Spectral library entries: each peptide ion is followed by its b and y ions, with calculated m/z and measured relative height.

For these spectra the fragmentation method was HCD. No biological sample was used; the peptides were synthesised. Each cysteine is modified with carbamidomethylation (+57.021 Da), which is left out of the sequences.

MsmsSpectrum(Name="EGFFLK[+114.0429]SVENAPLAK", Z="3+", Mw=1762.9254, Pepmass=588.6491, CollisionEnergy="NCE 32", msms=[(147.113, 10, "y1+"), (187.071, 16, "b2+"), (214.647, 2, "y4++"), (218.150, 25, "y2+"), (331.234, 7, "y3+"), (334.140, 14, "b3+"), (428.287, 85, "y4+"), (481.208, 4, "b4+"), (499.324, 24, "y5+"), (585.828, 32, "y10++"), (594.292, 4, "b5+"), (613.367, 55, "y6+"), (642.370, 14, "y11++"), (715.904, 7, "y12++"), (742.409, 100, "y7+"), (836.430, 2, "b6+"), (841.478, 24, "y8+"), (923.462, 3, "b7+"), (928.510, 59, "y9+"), (1170.648, 6, "y10+")])

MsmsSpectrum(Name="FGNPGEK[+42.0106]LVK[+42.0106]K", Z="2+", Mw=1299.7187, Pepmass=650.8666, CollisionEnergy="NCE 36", msms=[(147.113, 19, "y1+"), (205.097, 38, "b2+"), (317.218, 71, "y2+"), (319.140, 23, "b3+"), (416.287, 27, "y3+"), (491.800, 100, "y8++"), (529.371, 25, "y4+"), (699.476, 23, "y5+"), (772.362, 2, "b7+"), (828.519, 15, "y6+"), (885.540, 38, "y7+"), (982.593, 61, "y8+"), (984.515, 1, "b9+"), (1096.636, 1, "y9+"), (1153.658, 4, "y10+")])

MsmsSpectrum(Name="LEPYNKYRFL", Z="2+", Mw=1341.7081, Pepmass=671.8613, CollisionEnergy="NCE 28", msms=[(243.134, 9, "b2+"), (420.740, 1, "y6++"), (435.271, 1, "y3+"), (502.272, 3, "y7++"), (550.798, 100, "y8++"), (598.335, 5, "y4+"), (606.314, 7, "b9++"), (615.319, 5, "y9++"), (726.430, 3, "y5+"), (840.473, 8, "y6+"), (1003.536, 3, "y7+"), (1100.589, 18, "y8+")])

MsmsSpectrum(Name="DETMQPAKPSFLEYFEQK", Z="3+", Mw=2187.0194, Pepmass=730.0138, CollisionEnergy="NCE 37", msms=[(147.113, 55, "y1+"), (245.077, 100, "b2+"), (275.171, 30, "y2+"), (346.124, 83, "b3+"), (404.214, 19, "y3+"), (551.282, 31, "y4+"), (644.316, 14, "y10++"), (708.364, 11, "y11++"), (714.346, 54, "y5+"), (843.388, 21, "y6+"), (956.472, 19, "y7+"), (1103.541, 12, "y8+"), (1190.573, 12, "y9+"), (1287.626, 83, "y10+")])

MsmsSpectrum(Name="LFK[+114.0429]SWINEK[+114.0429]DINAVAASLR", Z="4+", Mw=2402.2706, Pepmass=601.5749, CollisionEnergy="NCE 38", msms=[(175.119, 14, "y1+"), (261.160, 7, "b2+"), (288.203, 3, "y2+"), (375.235, 14, "y3+"), (446.272, 31, "y4+"), (503.298, 13, "b3+"), (517.309, 100, "y5+"), (590.330, 2, "b4+"), (616.378, 17, "y6+"), (687.415, 8, "y7+"), (745.375, 2, "b10++"), (776.409, 7, "b5+"), (801.458, 6, "y8+"), (889.493, 4, "b6+"), (914.542, 2, "y9+"), (1029.569, 2, "y10+"), (1132.579, 1, "b8+")])

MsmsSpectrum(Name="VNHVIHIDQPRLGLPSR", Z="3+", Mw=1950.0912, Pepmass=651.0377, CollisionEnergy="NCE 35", msms=[(175.119, 20, "y1+"), (214.119, 2, "b2+"), (351.178, 72, "b3+"), (359.204, 7, "y3+"), (399.751, 2, "y7++"), (448.277, 6, "y8++"), (450.246, 16, "b4+"), (472.288, 1, "y4+"), (512.307, 69, "y9++"), (529.309, 5, "y5+"), (563.330, 5, "b5+"), (569.820, 10, "y10++"), (626.362, 21, "y11++"), (642.393, 5, "y6+"), (694.891, 61, "y12++"), (700.389, 3, "b6+"), (751.434, 100, "y13++"), (800.968, 38, "y14++"), (869.497, 8, "y15++"), (895.547, 2, "y8+"), (926.519, 1, "y16++"), (928.500, 2, "b8+"), (1023.606, 3, "y9+")])

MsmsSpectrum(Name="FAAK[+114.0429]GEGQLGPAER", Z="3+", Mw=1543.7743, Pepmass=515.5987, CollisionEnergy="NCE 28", msms=[(175.119, 5, "y1+"), (219.113, 22, "b2+"), (236.629, 17, "y4++"), (265.140, 9, "y5++"), (290.150, 4, "b3+"), (304.162, 2, "y2+"), (321.682, 4, "y6++"), (375.199, 7, "y3+"), (385.711, 1, "y7++"), (388.190, 1, "b7++"), (452.220, 6, "b8++"), (472.251, 49, "y4+"), (508.762, 2, "b9++"), (529.273, 100, "y5+"), (532.288, 5, "b4+"), (589.309, 2, "b5+"), (628.323, 9, "y11++"), (642.357, 42, "y6+"), (663.842, 20, "y12++"), (699.360, 7, "y13++"), (718.352, 7, "b6+"), (770.416, 3, "y7+"), (775.373, 5, "b7+"), (827.437, 6, "y8+"), (903.432, 22, "b8+"), (956.480, 1, "y9+"), (1013.501, 13, "y10+"), (1016.516, 2, "b9+"), (1073.537, 2, "b10+")])

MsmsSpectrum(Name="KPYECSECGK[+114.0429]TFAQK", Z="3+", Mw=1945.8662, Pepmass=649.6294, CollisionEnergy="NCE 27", msms=[(147.113, 48, "y1+"), (226.155, 16, "b2+"), (275.171, 15, "y2+"), (346.208, 27, "y3+"), (418.735, 9, "y6++"), (447.246, 18, "y7++"), (447.687, 9, "b7++"), (493.277, 32, "y4+"), (518.261, 12, "b4+"), (527.261, 50, "y8++"), (594.325, 73, "y5+"), (635.298, 12, "y10++"), (677.282, 32, "b10++"), (678.292, 19, "b5+"), (715.314, 13, "y11++"), (727.806, 10, "b11++"), (765.324, 28, "b6+"), (779.835, 15, "y12++"), (836.462, 19, "y6+"), (836.858, 32, "b13++"), (861.367, 24, "y13++"), (893.484, 55, "y7+"), (900.888, 21, "b14++"), (909.893, 100, "y14++"), (1053.515, 33, "y8+"), (1054.397, 17, "b8+"), (1111.418, 12, "b9+")])